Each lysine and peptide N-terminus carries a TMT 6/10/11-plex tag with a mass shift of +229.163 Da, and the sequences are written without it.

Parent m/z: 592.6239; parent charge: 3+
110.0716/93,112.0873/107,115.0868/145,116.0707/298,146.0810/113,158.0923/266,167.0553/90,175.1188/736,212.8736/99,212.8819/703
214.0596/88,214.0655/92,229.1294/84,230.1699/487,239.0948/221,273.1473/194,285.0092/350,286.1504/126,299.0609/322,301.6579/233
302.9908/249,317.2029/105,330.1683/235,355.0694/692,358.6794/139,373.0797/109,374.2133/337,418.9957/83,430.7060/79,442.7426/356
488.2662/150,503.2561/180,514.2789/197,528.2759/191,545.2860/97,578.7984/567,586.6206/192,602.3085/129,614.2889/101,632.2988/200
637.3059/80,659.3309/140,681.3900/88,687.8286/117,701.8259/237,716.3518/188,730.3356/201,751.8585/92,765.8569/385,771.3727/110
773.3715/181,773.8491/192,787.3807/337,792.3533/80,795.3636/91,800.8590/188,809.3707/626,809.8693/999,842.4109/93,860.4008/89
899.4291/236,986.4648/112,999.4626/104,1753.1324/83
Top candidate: SGGGGGGGGSGAREEAGAR (firm)
Mods: only the fixed ones; Error: -0.6 ppm; Matched intensity: 35%; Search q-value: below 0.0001; Protein match: Propionate--CoA ligase (ACSS2, A0A9L0SS95); Protein positions: 10-28; Taxon: Equus caballus; Precursor neutral mass: 1774.850 Da; Order taken from the database: G11-R13, A16-G17
Matched peaks: y1 175.1188, y4 374.2133, y5 503.2561, y6 632.2988, y18^2 730.3356, b1 317.2029, b4 488.2662, b5 545.2860, b6 602.3085, b7 659.3309, b8 716.3518, b9 773.3715, b10 860.4008, b14^2 637.3059, b15^2 701.8259, b17^2 765.8569, y1-17 158.0923, y2-17 229.1294, y3-17 286.1504, y6-18 614.2889, y7-17 771.3727, y10-17 986.4648, p-18^3 586.6206, immonium R-17 112.0873, intact tag 230.1699

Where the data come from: Sample from Equus caballus. Sample conditions: strain: Warmblood; material: gluteus medius muscle; mixed groups: myofibrillar myopathy and control horses in one TMT10 set; extract: RIPA buffer protein extract, tryptic peptides. The protease used was trypsin. Measured on Q Exactive HF.